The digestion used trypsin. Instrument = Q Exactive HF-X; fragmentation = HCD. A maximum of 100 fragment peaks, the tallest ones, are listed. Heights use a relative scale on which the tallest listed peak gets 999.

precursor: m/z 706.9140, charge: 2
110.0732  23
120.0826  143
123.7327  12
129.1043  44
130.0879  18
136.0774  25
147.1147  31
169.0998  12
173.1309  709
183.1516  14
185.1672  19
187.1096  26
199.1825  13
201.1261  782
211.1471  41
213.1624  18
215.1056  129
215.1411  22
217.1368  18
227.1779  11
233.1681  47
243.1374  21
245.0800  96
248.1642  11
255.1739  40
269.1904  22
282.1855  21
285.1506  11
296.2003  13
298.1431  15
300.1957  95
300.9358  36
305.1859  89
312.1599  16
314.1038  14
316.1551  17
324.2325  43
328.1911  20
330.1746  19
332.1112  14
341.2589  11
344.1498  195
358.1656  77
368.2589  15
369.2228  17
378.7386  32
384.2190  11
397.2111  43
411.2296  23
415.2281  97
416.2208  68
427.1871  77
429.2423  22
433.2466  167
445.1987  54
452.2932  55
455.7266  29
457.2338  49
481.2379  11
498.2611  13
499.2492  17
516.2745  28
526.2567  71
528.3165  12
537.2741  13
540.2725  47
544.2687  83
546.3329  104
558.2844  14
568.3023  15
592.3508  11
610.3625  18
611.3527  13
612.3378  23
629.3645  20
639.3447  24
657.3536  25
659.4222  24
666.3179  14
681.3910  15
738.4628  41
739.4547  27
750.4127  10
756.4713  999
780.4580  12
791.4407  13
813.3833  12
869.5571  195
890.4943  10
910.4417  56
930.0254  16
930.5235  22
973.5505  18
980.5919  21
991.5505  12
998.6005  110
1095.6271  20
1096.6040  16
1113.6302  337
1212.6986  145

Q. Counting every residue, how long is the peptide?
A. A total of 13 residues.

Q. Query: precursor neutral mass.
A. With 1.00728 as the proton mass, (m/z − 1.00728) × 2 = 1411.813 Da.

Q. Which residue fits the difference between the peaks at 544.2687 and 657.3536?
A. The observed gap, 113.0849, agrees with the residue mass of leucine or isoleucine (L/I), 113.0841.

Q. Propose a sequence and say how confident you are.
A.
#1 SLVDELPLIQGTK (secure, 99%)

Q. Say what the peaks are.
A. 756.4713 (y7); 201.1261 (b2); 173.1309 (a2); 1113.6302 (y10); 869.5571 (y8); 344.1498 (int VDE); 433.2466 (y4); 1212.6986 (y11); 215.1056 (int VD); 998.6005 (y9); 546.3329 (y5); 415.2281 (b4); 245.0800 (int DE); 300.1957 (b3); 305.1859 (y3); 544.2687 (b5); 358.1656 (int DEL); 526.2567 (b5-H2O); 416.2208 (y4-NH3); 452.2932 (int PLIQ); 457.2338 (int LVDE); 129.1043 (y1-H2O); 324.2325 (int LPL); 397.2111 (b4-H2O); 738.4628 (y7-H2O); 211.1471 (int LP); 378.7386 (y7++); 147.1147 (y1); 516.2745 (a5); 187.1096 (int VD-CO); 657.3536 (b6); 659.4222 (y6); 639.3447 (b6-H2O); 215.1411 (int EL-CO); 980.5919 (y9-H2O); 243.1374 (int EL); 282.1855 (b3-H2O); 328.1911 (int LVD); 1095.6271 (y10-H2O); 185.1672 (int LV-CO); 610.3625 (int PLIQGT); 130.0879 (y1-NH3); 213.1624 (int LV); 1096.6040 (y10-NH3); 183.1516 (int LP-CO); 199.1825 (int LI-CO); 528.3165 (y5-H2O); 248.1642 (y2); 227.1779 (int LI)

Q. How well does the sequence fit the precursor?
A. Since the calculated m/z is 706.9034, the error works out to +15.0 ppm.

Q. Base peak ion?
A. m/z 756.4713 is y7: the last 7 residues (PLIQGTK), charge 1+.

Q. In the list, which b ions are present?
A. b2, b3, b4, b5 and b6.

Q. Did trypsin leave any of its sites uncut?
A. No, none.